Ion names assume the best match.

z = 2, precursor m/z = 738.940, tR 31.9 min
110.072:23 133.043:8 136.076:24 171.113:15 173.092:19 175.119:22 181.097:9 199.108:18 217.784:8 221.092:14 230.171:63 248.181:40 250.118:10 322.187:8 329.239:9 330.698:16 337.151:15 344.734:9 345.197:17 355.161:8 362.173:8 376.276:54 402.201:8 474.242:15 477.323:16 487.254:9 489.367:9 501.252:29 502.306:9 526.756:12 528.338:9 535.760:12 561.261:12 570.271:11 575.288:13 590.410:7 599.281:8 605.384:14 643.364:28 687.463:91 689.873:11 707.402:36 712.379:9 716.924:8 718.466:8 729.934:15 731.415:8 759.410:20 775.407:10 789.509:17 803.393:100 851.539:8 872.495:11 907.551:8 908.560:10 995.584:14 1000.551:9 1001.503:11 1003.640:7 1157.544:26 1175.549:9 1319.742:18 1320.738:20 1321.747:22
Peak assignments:
376.28	y1 +K[+229.1629]
477.32	y2 +T
605.38	y3 +Q
718.47	y4 +L
789.51	y5 +A
1003.64	y7 +TI
345.20	b1 +[+229.1629]-D
474.24	b2 +E
575.29	b3 +T
759.41	b5 +IA
872.50	b6 +L
1000.55	b7 +Q
731.42	a5
729.93	precursor-H2O++
230.17	intact tag
Best candidate: [+229.1629]-DETIALQTK[+229.1629]
Posterior probability: 99%
Not ruled out: nothing close
Formula: C59[13C]8H115N13[15N]2O21 | Backbone bonds with an ion: 8 of 8 | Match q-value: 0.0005 | Source protein: Secretogranin-3 (Scg3, P47868) | Position in protein: 335-343 | Species: Rattus norvegicus | Neutral mass: 1475.865 Da | Residues whose order the peaks leave open: none

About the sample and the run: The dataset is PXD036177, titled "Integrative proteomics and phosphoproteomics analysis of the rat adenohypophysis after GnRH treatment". Taxonomy: Rattus norvegicus. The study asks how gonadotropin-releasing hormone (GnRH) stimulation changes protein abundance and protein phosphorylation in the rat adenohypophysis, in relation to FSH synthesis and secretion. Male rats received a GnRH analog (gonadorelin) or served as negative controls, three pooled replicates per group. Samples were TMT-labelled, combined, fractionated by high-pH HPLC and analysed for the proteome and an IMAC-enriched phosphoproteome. Conditions of this sample: material: adenohypophysis; multiplexed conditions: negative control and GnRH (gonadorelin) treated. Digestion: trypsin. MS/MS on Q Exactive HF, fragmentation by HCD.